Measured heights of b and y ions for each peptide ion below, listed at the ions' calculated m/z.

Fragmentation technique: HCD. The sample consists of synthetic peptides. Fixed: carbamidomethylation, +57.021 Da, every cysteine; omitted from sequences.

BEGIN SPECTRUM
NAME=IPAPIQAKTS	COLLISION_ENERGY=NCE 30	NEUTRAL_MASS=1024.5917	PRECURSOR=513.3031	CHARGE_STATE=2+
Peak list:
106.050	1 "y(1)"
207.098	15 "y(2)"
211.144	25 "b(2)"
282.181	22 "b(3)"
335.193	4 "y(3)"
372.716	51 "y(7)²⁺"
379.234	3 "b(4)"
406.230	4 "y(4)"
408.235	10 "y(8)²⁺"
456.761	100 "y(9)²⁺"
460.782	6 "b(9)²⁺"
492.318	3 "b(5)"
534.288	6 "y(5)"
620.377	3 "b(6)"
691.414	6 "b(7)"
744.425	51 "y(7)"
815.462	25 "y(8)"
819.509	6 "b(8)"
912.515	16 "y(9)"
END SPECTRUM

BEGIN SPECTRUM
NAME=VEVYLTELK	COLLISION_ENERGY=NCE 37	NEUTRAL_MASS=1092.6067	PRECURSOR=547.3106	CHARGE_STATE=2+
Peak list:
147.113	15 "y(1)"
229.118	100 "b(2)"
260.197	27 "y(2)"
328.187	8 "b(3)"
389.239	15 "y(3)"
490.287	33 "y(4)"
603.371	25 "y(5)"
766.435	25 "y(6)"
865.503	19 "y(7)"
994.546	5 "y(8)"
END SPECTRUM

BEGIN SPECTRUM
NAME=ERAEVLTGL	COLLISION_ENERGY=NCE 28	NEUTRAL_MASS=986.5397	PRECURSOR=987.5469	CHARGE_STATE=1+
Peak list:
286.151	14 "b(2)"
357.188	8 "b(3)"
486.231	34 "b(4)"
585.299	24 "b(5)"
698.383	22 "b(6)"
799.431	12 "b(7)"
856.452	22 "b(8)"
858.504	100 "y(8)"
END SPECTRUM

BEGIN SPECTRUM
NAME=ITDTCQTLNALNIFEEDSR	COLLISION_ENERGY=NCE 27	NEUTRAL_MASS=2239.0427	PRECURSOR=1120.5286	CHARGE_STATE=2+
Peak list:
175.119	4 "y(1)"
215.139	5 "b(2)"
262.151	27 "y(2)"
330.166	2 "b(3)"
377.178	19 "y(3)"
431.214	12 "b(4)"
506.221	25 "y(4)"
591.244	10 "b(5)"
635.263	33 "y(5)"
719.303	16 "b(6)"
782.332	98 "y(6)"
820.351	19 "b(7)"
895.416	35 "y(7)"
905.425	9 "y(15)²⁺"
933.435	16 "b(8)"
1009.458	80 "y(8)"
1013.463	2 "y(17)²⁺"
1047.478	12 "b(9)"
1118.515	24 "b(10)"
1122.543	63 "y(9)"
1193.580	56 "y(10)"
1231.599	10 "b(11)"
1307.623	100 "y(11)"
1345.642	8 "b(12)"
1420.707	51 "y(12)"
1458.726	17 "b(13)"
1521.754	49 "y(13)"
1605.794	2 "b(14)"
1649.813	21 "y(14)"
1809.844	8 "y(15)"
END SPECTRUM

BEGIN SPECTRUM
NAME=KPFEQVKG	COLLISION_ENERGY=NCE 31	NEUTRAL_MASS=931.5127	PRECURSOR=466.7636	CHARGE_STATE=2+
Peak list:
204.134	57 "y(2)"
226.155	19 "b(2)"
303.203	7 "y(3)"
373.223	7 "b(3)"
402.716	43 "y(7)²⁺"
431.261	7 "y(4)"
560.304	14 "y(5)"
630.325	31 "b(5)"
707.372	43 "y(6)"
729.393	74 "b(6)"
804.425	100 "y(7)"
END SPECTRUM

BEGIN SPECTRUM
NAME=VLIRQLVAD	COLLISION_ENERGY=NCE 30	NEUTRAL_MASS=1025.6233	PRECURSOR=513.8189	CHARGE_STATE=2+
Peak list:
134.045	47 "y(1)"
205.082	75 "y(2)"
213.160	23 "b(2)"
304.150	5 "y(3)"
305.705	8 "b(5)²⁺"
362.247	25 "b(6)²⁺"
411.782	5 "b(7)²⁺"
482.345	6 "b(4)"
610.404	23 "b(5)"
701.394	18 "y(6)"
723.488	83 "b(6)"
814.478	41 "y(7)"
822.556	100 "b(7)"
893.593	14 "b(8)"
927.562	8 "y(8)"
END SPECTRUM

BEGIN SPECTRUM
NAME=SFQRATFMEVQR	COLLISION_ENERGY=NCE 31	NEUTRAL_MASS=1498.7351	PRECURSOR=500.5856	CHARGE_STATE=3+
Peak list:
175.119	20 "y(1)"
201.627	2 "y(3)²⁺"
235.108	10 "b(2)"
260.137	2 "b(4)²⁺"
295.656	2 "b(5)²⁺"
303.178	16 "y(2)"
331.668	5 "y(5)²⁺"
346.180	3 "b(6)²⁺"
363.166	1 "b(3)"
402.246	45 "y(3)"
519.267	7 "b(4)"
531.289	88 "y(4)"
569.295	12 "y(9)²⁺"
590.305	8 "b(5)"
633.325	100 "y(10)²⁺"
662.329	63 "y(5)"
691.352	26 "b(6)"
706.859	13 "y(11)²⁺"
809.397	19 "y(6)"
838.421	38 "b(7)"
910.445	3 "y(7)"
969.461	7 "b(8)"
981.482	3 "y(8)"
1098.504	4 "b(9)"
END SPECTRUM

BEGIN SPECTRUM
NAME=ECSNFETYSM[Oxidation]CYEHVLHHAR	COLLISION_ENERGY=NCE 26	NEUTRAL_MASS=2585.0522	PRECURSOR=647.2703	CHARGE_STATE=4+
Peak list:
175.119	4 "y(1)"
290.081	15 "b(2)"
383.215	11 "y(3)"
435.246	4 "y(7)²⁺"
490.224	9 "y(11)³⁺"
491.155	4 "b(4)"
499.768	4 "y(8)²⁺"
519.235	39 "y(12)³⁺"
520.274	5 "y(4)"
573.589	32 "y(13)³⁺"
581.299	23 "y(9)²⁺"
607.272	43 "y(14)³⁺"
633.358	11 "y(5)"
650.286	19 "y(15)³⁺"
661.315	53 "y(10)²⁺"
699.309	30 "y(16)³⁺"
734.832	39 "y(11)²⁺"
737.323	13 "y(17)³⁺"
766.334	16 "y(18)³⁺"
767.266	4 "b(6)"
778.348	100 "y(12)²⁺"
859.880	66 "y(13)²⁺"
868.314	5 "b(7)"
910.404	77 "y(14)²⁺"
974.925	26 "y(15)²⁺"
1048.459	10 "y(16)²⁺"
END SPECTRUM

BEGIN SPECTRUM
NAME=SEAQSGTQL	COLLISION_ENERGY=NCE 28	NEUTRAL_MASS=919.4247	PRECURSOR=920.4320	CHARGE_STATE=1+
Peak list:
217.082	79 "b(2)"
260.160	52 "y(2)"
288.119	60 "b(3)"
361.208	36 "y(3)"
416.178	75 "b(4)"
418.230	12 "y(4)"
503.210	83 "b(5)"
505.262	100 "y(5)"
560.231	41 "b(6)"
633.320	53 "y(6)"
661.279	83 "b(7)"
704.357	49 "y(7)"
789.337	52 "b(8)"
END SPECTRUM

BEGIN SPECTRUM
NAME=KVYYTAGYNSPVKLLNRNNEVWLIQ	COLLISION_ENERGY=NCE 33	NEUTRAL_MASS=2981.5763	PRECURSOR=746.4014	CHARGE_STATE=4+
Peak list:
147.076	100 "y(1)"
228.171	6 "b(2)"
260.160	23 "y(2)"
391.234	4 "b(3)"
554.297	3 "b(4)"
574.275	2 "b(10)²⁺"
655.345	2 "b(5)"
726.382	3 "b(6)"
732.724	2 "b(19)³⁺"
775.738	16 "b(20)³⁺"
776.753	4 "y(20)³⁺"
783.404	2 "b(7)"
808.760	28 "b(21)³⁺"
864.790	2 "y(22)³⁺"
870.787	15 "b(22)³⁺"
908.482	9 "b(23)³⁺"
946.467	3 "b(8)"
984.539	1 "b(17)²⁺"
1147.542	2 "b(10)"
1163.103	4 "b(20)²⁺"
1212.637	10 "b(21)²⁺"
1305.677	5 "b(22)²⁺"
END SPECTRUM

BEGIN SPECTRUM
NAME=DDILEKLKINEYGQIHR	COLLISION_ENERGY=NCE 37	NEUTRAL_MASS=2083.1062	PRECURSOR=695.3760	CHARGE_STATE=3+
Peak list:
175.119	100 "y(1)"
231.061	47 "b(2)"
312.178	24 "y(2)"
344.145	48 "b(3)"
387.206	6 "y(6)²⁺"
425.262	13 "y(3)"
457.229	11 "b(4)"
553.320	12 "y(4)"
586.272	12 "b(5)"
610.342	81 "y(5)"
629.339	25 "y(10)²⁺"
685.881	18 "y(11)²⁺"
749.928	18 "y(12)²⁺"
773.405	67 "y(6)"
814.449	15 "y(13)²⁺"
827.451	9 "b(7)"
870.991	21 "y(14)²⁺"
902.448	31 "y(7)"
1016.491	63 "y(8)"
1129.575	44 "y(9)"
1257.670	19 "y(10)"
END SPECTRUM

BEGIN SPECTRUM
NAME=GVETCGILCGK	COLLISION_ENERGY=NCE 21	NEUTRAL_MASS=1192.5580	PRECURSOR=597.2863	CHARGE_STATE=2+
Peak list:
147.113	42 "y(1)"
157.097	81 "b(2)"
204.134	32 "y(2)"
286.140	40 "b(3)"
364.165	49 "y(3)"
387.187	23 "b(4)"
454.720	23 "y(8)²⁺"
477.249	88 "y(4)"
519.241	86 "y(9)²⁺"
547.218	19 "b(5)"
590.333	11 "y(5)"
647.354	70 "y(6)"
717.324	26 "b(7)"
807.385	72 "y(7)"
830.408	21 "b(8)"
908.433	100 "y(8)"
990.438	26 "b(9)"
1037.475	67 "y(9)"
END SPECTRUM

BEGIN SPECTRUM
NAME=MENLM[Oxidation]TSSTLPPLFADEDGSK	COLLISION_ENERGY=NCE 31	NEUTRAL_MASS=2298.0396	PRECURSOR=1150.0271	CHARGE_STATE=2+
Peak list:
147.113	2 "y(1)"
261.090	4 "b(2)"
291.166	3 "y(3)"
375.133	13 "b(3)"
406.193	3 "y(4)"
488.217	5 "b(4)"
535.236	5 "y(5)"
635.253	4 "b(5)"
650.263	6 "y(6)"
721.300	9 "y(7)"
823.332	2 "b(7)"
868.368	13 "y(8)"
981.452	3 "y(9)"
1078.505	11 "y(10)"
1175.558	100 "y(11)"
1288.642	6 "y(12)"
1389.690	4 "y(13)"
1476.722	7 "y(14)"
1563.754	5 "y(15)"
1664.801	4 "y(16)"
END SPECTRUM

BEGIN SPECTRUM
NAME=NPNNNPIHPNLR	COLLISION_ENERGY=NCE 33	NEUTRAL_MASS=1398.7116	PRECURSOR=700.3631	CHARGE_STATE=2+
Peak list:
175.119	19 "y(1)"
212.103	17 "b(2)"
288.203	5 "y(2)"
326.146	11 "b(3)"
402.246	3 "y(3)"
423.751	9 "y(7)²⁺"
440.189	14 "b(4)"
480.772	3 "y(8)²⁺"
499.299	100 "y(4)"
537.794	6 "y(9)²⁺"
554.232	11 "b(5)"
594.815	11 "y(10)²⁺"
636.358	47 "y(5)"
643.342	27 "y(11)²⁺"
749.442	11 "y(6)"
764.369	4 "b(7)"
846.494	80 "y(7)"
901.427	8 "b(8)"
960.537	20 "y(8)"
1074.580	31 "y(9)"
1188.623	13 "y(10)"
END SPECTRUM